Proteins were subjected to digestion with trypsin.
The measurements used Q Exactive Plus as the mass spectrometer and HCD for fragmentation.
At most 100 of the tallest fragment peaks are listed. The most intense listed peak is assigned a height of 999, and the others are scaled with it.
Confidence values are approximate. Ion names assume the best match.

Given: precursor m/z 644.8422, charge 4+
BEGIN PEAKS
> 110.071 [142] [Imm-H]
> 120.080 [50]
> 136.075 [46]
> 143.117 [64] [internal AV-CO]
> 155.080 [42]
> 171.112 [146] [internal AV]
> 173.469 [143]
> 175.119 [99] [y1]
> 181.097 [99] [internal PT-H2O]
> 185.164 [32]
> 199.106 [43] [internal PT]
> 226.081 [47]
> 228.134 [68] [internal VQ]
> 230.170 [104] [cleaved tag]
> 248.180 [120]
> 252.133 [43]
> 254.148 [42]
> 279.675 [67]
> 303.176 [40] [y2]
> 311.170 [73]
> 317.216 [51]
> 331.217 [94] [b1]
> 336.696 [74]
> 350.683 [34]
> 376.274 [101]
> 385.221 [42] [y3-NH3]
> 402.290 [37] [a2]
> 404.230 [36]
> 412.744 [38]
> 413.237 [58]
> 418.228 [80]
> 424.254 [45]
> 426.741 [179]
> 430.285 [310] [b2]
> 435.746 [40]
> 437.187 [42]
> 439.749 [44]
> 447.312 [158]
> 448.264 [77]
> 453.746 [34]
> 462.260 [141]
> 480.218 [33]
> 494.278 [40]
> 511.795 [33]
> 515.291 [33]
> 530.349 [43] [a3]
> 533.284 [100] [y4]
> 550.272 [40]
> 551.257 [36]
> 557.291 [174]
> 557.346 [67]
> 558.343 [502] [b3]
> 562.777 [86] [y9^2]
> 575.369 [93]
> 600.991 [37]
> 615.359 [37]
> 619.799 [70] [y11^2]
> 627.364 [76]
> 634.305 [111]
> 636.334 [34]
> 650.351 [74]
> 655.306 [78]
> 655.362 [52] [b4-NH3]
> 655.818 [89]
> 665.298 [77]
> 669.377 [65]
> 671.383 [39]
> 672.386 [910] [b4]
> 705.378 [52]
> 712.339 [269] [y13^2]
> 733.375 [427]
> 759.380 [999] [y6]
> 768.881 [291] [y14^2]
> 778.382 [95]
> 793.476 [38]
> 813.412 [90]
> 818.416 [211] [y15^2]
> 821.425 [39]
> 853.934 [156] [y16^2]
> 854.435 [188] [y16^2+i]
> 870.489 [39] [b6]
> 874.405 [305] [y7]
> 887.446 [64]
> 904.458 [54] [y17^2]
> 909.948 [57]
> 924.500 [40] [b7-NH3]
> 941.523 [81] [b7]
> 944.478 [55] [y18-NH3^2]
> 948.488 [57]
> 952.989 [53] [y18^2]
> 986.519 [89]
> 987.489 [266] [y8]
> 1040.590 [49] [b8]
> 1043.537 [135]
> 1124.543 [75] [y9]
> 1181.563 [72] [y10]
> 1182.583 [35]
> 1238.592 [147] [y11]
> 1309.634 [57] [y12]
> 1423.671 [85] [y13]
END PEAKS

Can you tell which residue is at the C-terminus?
Residue: arginine (R).

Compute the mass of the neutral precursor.
2575.340 Da; that is (m/z − 1.00728) times 4.

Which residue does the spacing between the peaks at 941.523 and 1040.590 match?
The separation is 99.067, consistent with valine (V) at residue mass 99.068.

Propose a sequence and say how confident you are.
[TMT6plex]-TVQNPTAVINAGGHLDPEMVQR, probability 0.99
Probable second peptide in the scan: [TMT6plex]-EM[Oxidation]GAVPGVGLD, charge 2, m/z 645.33; its peaks: 557.29 y6, 634.31 b4, 733.38 b5, 887.45 b7, 986.52 b8, 1043.54 b9